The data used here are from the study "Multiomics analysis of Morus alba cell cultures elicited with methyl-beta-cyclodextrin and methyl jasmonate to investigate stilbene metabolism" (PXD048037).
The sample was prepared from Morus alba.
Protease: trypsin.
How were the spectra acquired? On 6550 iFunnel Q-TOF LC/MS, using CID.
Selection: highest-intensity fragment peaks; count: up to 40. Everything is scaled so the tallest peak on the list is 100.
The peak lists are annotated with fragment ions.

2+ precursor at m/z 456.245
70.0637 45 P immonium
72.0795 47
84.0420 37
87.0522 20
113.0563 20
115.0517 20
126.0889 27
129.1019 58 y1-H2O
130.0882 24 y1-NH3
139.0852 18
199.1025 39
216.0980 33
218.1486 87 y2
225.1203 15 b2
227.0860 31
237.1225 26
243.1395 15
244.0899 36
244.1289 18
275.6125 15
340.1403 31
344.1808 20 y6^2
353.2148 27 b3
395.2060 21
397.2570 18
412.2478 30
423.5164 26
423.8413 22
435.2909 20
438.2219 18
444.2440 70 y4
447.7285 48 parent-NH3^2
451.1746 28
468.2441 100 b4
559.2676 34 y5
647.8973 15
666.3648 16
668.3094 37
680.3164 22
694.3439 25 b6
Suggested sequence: [Gln->pyro-Glu]-QIKDPEAK
Probability correct: 0.95
Monoisotopic mass: 910.4760 Da
Bond coverage: 4 of 7
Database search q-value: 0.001
Residues the ladder does not order: Q1-I2, P5-E6, A7-K8